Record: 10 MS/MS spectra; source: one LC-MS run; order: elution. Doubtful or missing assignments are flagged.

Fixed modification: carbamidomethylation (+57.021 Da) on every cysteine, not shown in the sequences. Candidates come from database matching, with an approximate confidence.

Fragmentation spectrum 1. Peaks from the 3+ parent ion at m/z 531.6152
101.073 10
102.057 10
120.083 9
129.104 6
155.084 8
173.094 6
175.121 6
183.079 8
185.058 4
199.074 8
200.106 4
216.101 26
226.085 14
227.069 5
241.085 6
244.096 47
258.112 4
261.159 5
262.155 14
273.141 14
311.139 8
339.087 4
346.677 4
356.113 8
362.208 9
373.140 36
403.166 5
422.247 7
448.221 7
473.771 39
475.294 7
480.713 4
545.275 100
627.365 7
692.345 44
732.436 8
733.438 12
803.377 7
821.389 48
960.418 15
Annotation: a1 102.057, a2 173.094, b2-H2O 183.079
Likeliest peptide: EATSSSLSELQGQKK
Confidence: toss-up

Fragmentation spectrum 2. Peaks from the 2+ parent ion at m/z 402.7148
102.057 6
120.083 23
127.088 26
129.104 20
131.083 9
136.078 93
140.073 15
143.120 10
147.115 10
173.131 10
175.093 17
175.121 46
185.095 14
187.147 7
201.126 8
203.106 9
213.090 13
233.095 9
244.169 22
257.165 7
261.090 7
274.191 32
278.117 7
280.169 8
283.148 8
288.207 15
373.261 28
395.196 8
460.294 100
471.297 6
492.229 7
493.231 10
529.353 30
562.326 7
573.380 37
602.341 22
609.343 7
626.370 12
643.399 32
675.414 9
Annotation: y1 147.115, a2 175.093, y2 244.169, y4 471.297, y5 602.341
Likeliest peptide: AMMLNPK
Confidence: very likely

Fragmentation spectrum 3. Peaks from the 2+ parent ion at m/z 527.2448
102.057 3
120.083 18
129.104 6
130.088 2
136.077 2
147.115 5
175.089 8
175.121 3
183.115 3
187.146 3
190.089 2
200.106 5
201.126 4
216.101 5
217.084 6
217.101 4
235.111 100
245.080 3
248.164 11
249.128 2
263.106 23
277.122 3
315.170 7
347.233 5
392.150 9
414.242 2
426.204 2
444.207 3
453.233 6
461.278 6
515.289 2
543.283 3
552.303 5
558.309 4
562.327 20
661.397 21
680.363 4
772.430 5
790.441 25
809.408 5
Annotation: imm E 102.057, imm F 120.083, y1 175.121, a2 217.084, b2 245.080, y3 453.233, y4 552.303, y5 680.363, y6 809.408
Likeliest peptide: DEEQVFMR
Confidence: very likely
Likely interfering peptide: DFEVTNVTK/2 at m/z 526.77, with y1 147.115, y2 248.164, b2 263.106, y3 347.233, b3 392.150, y4 461.278, y5 562.327, y6 661.397, y7 790.441

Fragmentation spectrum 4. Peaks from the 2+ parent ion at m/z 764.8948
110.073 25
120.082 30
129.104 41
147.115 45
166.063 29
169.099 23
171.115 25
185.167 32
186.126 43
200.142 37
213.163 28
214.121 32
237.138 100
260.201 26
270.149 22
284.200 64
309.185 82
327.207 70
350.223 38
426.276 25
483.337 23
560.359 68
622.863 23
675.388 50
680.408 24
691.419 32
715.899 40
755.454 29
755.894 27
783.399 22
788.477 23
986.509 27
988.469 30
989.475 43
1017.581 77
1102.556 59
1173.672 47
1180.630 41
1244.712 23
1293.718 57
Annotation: imm F 120.082, y1 147.115, a2 200.142, precursor-H2O²⁺ 755.894, y8 986.509
Likeliest peptide: QVESVNNLFYTSK
Confidence: toss-up

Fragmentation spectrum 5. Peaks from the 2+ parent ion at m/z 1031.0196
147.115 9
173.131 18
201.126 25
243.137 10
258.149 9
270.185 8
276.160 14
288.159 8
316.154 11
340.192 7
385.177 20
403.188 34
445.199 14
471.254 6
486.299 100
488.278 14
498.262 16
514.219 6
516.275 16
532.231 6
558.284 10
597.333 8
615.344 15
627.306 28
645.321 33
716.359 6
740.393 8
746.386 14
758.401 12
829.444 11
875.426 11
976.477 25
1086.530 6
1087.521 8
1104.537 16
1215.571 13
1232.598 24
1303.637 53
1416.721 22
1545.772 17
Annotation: y1 147.115, a2 173.131, b2 201.126, int(IE) 243.137, y2-H2O 258.149, y2 276.160, b3 288.159, int(LSD) 316.154, int(EPI) 340.192, b4-H2O 385.177, b4 403.188, int(SDIE) 445.199, int(DIEI) 471.254, y4 486.299, a5 488.278, b5-H2O 498.262, b5 516.275, y5-H2O 597.333, y5 615.344, b6-H2O 627.306, b6 645.321, b7-H2O 740.393, y6 746.386, b7 758.401, b8 829.444, y7 875.426, y8 976.477, y9-H2O 1086.530, y9-NH3 1087.521, y9 1104.537, y10-NH3 1215.571, y10 1232.598, y11 1303.637, y12 1416.721, y13 1545.772
Likeliest peptide: SLSDIEIAQQTEMEPIEK
Confidence: near certain

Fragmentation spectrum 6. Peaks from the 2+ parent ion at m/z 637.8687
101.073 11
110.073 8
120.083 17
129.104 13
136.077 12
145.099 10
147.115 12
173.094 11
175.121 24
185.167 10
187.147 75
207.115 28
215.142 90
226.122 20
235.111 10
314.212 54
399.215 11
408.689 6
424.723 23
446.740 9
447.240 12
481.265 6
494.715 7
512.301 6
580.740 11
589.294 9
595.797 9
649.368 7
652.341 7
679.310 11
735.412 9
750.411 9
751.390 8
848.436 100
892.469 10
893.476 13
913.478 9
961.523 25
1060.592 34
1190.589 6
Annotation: imm Y 136.077, y1 175.121, a2 187.147, b2 215.142, b3 314.212, y7²⁺ 424.723, y8²⁺ 481.265, y6 751.390, y7 848.436, y8 961.523, y9 1060.592
Likeliest peptide: TIVLPYNIADR
Confidence: very likely

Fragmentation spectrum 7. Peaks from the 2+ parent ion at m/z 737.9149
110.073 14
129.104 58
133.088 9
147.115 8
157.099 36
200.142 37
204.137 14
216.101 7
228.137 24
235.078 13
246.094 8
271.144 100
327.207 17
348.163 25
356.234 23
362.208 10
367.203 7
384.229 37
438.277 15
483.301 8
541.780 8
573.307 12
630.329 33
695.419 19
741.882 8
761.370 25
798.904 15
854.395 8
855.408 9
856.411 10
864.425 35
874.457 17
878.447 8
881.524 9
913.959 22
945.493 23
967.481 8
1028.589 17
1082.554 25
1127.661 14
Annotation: y1-H2O 129.104, y1 147.115, b2 235.078, b3 348.163, y7 695.419, y9 881.524, y10 1028.589, y11 1127.661
Likeliest peptide: M(ox)SIVFSVPSPAPVK
Confidence: very likely

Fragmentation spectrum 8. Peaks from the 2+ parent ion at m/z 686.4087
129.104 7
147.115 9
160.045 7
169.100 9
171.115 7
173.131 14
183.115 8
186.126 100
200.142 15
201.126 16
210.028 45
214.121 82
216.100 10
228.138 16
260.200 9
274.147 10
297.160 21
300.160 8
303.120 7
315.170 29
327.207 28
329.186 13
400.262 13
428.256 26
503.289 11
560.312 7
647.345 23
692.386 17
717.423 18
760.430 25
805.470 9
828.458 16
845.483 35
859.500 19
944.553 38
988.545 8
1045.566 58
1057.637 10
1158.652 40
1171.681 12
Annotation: y1-H2O 129.104, y1 147.115, a2 173.131, b2-H2O 183.115, b2 201.126, y2 260.200, b3-H2O 297.160, b3 315.170, int(TNL) 329.186, a4 400.262, b4 428.256, y4 503.289, y6 717.423, y7-NH3 828.458, y7 845.483, y8 944.553, y9 1057.637, y10 1171.681
Likeliest peptide: VTNLVQTINELK
Confidence: near certain
Likely interfering peptide: NVIGEVLSNEGLK/2 at m/z 686.39, with b2 214.121, b3 327.207, y5 560.312, y6 647.345, y7 760.430, y8 859.500, y9 988.545, y10 1045.566, y11 1158.652

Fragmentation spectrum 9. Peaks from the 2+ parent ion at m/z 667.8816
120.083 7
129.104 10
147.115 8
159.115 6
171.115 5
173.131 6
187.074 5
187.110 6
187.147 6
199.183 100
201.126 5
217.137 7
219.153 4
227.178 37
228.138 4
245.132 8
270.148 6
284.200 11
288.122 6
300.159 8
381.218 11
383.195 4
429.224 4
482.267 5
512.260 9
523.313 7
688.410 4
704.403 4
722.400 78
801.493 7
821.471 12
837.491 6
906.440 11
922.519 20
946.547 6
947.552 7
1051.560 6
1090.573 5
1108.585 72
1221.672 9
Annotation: imm F 120.083, y1-H2O 129.104, y1 147.115, int(LG) 171.115, int(TV-CO) 173.131, int(GE) 187.074, a2 199.183, int(TV) 201.126, b2 227.178, b3 284.200, int(GET) 288.122, int(LGE) 300.159, y3 381.218, int(PLMS) 429.224, y4 512.260, y6 722.400, y7 821.471, y8 922.519, y9 1051.560, y10-H2O 1090.573, y10 1108.585, y11 1221.672
Likeliest peptide: ILGETVPLMSFK
Confidence: near certain

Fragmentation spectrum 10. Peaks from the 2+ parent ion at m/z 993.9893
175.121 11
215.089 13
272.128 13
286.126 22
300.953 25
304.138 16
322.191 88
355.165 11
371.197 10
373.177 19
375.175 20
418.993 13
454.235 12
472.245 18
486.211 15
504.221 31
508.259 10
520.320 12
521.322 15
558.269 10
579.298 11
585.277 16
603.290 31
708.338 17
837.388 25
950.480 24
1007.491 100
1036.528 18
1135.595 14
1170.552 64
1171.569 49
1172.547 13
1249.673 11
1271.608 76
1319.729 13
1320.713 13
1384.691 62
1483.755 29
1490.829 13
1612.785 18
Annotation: y1 175.121, b2-H2O 215.089, int(AAE) 272.128, b3-H2O 286.126, b3 304.138, y2 322.191, int(AAEV) 371.197, int(TAAE) 373.177, b4 375.175, b5-H2O 486.211, b5 504.221, y4 508.259, y5 579.298, b6-H2O 585.277, b6 603.290, y6 708.338, y7 837.388, y8 950.480, y9 1007.491, y10 1170.552, y11 1271.608, y12 1384.691, y13 1483.755, y14 1612.785
Likeliest peptide: MTAAEVLTYGIEEAADFR
Confidence: near certain

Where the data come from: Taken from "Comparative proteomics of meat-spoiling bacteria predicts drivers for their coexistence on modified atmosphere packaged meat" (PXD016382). Recorded for this sample: material: bacterial cells; medium: meat simulation medium; time: exponential growth phase. Enzyme used for proteolysis: trypsin. Run on Q Exactive HF-X, fragmented with HCD.